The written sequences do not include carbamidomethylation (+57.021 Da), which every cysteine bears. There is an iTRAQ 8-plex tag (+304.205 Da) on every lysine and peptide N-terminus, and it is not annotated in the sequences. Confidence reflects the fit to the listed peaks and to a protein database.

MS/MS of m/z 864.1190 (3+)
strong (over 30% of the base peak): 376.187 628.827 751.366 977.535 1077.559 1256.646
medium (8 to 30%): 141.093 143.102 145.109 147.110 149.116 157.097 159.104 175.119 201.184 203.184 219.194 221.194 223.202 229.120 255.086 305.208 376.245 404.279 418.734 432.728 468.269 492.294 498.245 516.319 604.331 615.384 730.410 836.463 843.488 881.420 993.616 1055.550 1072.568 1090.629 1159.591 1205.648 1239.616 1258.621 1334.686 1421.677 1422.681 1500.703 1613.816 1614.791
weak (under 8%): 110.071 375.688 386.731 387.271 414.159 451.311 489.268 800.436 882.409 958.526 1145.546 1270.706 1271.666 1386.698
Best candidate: AGGNM(ox)IILDEPSNDLDVEVLR (confident, 99%)
Modifications: oxidation on M5
Share of listed intensity explained: 44%
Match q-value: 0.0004
From protein: ABC transporter domain-containing protein (PHATRDRAFT_41857, B7FUW2)
Position in protein: 453-473
Measured neutral mass: 2589.335 Da
Stretches of unproven order: G2-N4, V19-L20
Peak identities: y1+ at 175.119 | internal LD at 229.120 | b1+ at 376.245 | y3+ at 387.271 | internal PSND at 414.159 | y4+ at 516.319 | b4+ at 604.331 | y5+ at 615.384 | y11++ at 628.827 | y6+ at 730.410 | b5+ at 751.366 | y7+ at 843.488 | y8+ at 958.526 | b7+ at 977.535 | y9-NH3+ at 1055.550 | y9+ at 1072.568 | b8+ at 1090.629 | y10+ at 1159.591 | b9+ at 1205.648 | y11-NH3+ at 1239.616 | y11+ at 1256.646 | b10+ at 1334.686 | y13+ at 1500.703 | y14+ at 1613.816 | b13-H2O+ at 1614.791

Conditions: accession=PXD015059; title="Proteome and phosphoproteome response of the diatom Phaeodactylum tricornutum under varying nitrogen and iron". The sample originates from Phaeodactylum tricornutum. Experimental condition: material: cells. Peptides were produced with trypsin as the protease. The mass spectrometer was LTQ Orbitrap Velos.